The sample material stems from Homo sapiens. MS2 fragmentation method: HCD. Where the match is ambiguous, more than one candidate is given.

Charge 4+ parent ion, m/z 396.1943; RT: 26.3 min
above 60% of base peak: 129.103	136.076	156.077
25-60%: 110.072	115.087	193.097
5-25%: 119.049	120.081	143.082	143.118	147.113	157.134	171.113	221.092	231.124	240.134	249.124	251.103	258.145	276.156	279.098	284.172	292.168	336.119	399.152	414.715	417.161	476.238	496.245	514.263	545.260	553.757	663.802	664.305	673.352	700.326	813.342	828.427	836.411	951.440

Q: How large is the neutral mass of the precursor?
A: Evaluating 4 × (m/z − 1.00728) gives 1580.748 Da.

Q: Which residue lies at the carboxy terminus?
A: Residue: histidine (H).

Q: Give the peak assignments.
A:
156.077	y1
284.172	y2
514.263	y4
700.326	y6
828.427	y7
414.715	y7^2
496.245	y8^2
553.757	y9^2
663.802	y11^2
143.082	b2
476.238	b13^3
249.124	y4-NH3^2
115.087	a2
143.118	internal LG-CO
171.113	internal LG
193.097	internal GY-CO
221.092	internal GY
240.134	internal EK-H2O
251.103	internal YD-CO
258.145	internal EK
279.098	internal YD
292.168	internal YK
336.119	internal GYD
417.161	internal GETE
110.072	imm H
136.076	imm Y
664.305	y11^2 iso1

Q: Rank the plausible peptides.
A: AALGYDYKGETEKH 0.99

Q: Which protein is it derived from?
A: Hematopoietic lineage cell-specific protein (HCLS1, P14317), residues 171 to 184.